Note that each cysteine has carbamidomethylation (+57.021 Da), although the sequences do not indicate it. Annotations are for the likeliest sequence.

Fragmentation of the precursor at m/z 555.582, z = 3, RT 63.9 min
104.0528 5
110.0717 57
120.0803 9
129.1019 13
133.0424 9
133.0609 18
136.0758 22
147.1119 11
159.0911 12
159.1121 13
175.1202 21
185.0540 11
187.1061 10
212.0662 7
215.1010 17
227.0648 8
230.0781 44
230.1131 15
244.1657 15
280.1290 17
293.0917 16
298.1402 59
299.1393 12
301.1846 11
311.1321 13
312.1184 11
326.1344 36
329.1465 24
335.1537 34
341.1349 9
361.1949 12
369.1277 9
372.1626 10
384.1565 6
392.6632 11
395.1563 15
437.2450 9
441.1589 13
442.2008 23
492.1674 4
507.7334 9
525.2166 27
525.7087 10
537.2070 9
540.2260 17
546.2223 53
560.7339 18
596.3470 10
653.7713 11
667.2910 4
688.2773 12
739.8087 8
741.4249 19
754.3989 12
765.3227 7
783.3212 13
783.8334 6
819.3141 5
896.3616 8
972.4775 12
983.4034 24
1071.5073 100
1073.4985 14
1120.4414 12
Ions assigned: 110.0717 [Imm-H] | 136.0758 [Imm-Y] | 159.0911 [Imm-W] | 159.1121 [a2] | 175.1202 [y1] | 187.1061 [b2] | 437.2450 [y3] | 442.2008 [b8++] | 525.2166 [internal-WHSN] | 560.7339 [y9++] | 653.7713 [y10++] | 667.2910 [y5] | 739.8087 [y12++] | 783.3212 [y13++] | 896.3616 [y7] | 983.4034 [y8] | 1120.4414 [y9]
Candidates:
  VSTAWHSNDDDVYR | 99%
Modified residues: none; Formula: C71H101N21O26; Cleavages seen: 10 of 13; Precursor neutral mass: 1663.724 Da; Stretches of unproven order: T3-A4, V12-Y13

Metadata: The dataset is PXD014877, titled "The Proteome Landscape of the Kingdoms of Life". Recorded for this sample: organism: Gallus gallus; fraction: high-pH fraction 7. Enzyme: trypsin. Fragment spectra were generated by HCD and measured on Q Exactive.